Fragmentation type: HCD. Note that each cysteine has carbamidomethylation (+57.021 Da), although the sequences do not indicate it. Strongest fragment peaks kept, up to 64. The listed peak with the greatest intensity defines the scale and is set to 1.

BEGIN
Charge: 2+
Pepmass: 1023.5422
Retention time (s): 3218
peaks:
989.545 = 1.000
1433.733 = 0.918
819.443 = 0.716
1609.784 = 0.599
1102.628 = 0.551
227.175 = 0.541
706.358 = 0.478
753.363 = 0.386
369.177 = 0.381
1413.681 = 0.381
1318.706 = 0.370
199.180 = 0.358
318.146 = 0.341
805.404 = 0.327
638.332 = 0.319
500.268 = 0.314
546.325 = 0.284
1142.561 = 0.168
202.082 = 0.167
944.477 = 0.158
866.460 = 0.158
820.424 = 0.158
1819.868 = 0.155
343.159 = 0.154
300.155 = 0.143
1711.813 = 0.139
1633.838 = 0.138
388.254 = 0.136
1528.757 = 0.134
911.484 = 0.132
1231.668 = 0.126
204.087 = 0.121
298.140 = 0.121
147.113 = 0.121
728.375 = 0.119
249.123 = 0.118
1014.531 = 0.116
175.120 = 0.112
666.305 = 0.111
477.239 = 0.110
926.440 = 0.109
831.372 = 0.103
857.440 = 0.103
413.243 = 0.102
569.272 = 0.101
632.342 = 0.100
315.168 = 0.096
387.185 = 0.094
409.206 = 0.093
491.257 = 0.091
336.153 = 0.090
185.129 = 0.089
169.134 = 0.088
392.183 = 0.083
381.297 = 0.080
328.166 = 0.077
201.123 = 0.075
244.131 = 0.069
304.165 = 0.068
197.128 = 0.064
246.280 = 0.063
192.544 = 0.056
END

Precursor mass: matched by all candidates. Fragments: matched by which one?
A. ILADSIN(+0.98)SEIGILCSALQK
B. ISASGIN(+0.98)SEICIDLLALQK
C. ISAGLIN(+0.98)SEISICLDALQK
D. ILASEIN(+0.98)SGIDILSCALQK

Choice A, ILADSIN(+0.98)SEIGILCSALQK.

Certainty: secure
Marked peaks:
m/z 989.545: y_9
m/z 1433.733: y_13
m/z 819.443: y_7
m/z 1102.628: y_10
m/z 227.175: b_2
m/z 706.358: y_6
m/z 1318.706: y_12
m/z 199.180: a_2
m/z 500.268: b_5
m/z 546.325: y_5
m/z 300.155: int LAD
m/z 1633.838: y_15
m/z 388.254: y_3
m/z 1231.668: y_11
m/z 147.113: y_1
m/z 728.375: b_7
m/z 1014.531: parent-H2O++
m/z 926.440: b_9-H2O
m/z 413.243: b_4
m/z 387.185: int LADS
m/z 185.129: int LA
m/z 201.123: int SI